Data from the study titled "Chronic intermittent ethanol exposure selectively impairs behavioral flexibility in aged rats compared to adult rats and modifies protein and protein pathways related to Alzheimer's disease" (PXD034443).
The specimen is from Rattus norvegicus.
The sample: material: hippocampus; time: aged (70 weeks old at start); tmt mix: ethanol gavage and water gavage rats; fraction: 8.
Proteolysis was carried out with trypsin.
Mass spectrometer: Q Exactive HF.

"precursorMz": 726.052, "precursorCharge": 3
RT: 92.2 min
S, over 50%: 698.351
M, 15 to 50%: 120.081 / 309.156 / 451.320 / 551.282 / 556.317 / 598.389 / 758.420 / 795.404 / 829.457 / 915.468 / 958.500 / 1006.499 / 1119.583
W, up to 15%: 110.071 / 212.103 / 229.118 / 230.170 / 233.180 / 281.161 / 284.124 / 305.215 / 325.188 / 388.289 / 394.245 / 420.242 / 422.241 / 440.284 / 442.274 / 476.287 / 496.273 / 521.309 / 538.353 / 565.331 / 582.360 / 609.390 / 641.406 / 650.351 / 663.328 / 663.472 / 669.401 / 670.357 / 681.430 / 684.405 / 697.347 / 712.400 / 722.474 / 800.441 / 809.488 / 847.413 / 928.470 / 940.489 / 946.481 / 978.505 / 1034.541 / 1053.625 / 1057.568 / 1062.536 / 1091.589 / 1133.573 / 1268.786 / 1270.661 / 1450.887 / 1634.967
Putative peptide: [TMTpro]-N[Deamidated]MFPPNLVEAC[Carbamidomethyl]FK[TMTpro] (firm)
Chemical formula: C87[13C]14H156N18[15N]4O26S2
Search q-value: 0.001
Annotation: 120.081 = imm(F) | 212.103 = internal PN | 229.118 = internal VE | 305.215 = intact tag | 309.156 = internal PPN | 325.188 = internal PNL | 420.242 = b1 | 422.241 = internal PPNL | 451.320 = y1 | 521.309 = internal PPNLV | 551.282 = b2 | 598.389 = y2 | 650.351 = internal PPNLVE | 670.357 = a3 | 698.351 = b3 | 758.420 = y3 | 795.404 = b4 | 829.457 = y4 | 940.489 = y5-H2O | 958.500 = y5 | 978.505 = a6 | 1006.499 = b6 | 1057.568 = y6 | 1091.589 = a7 | 1119.583 = b7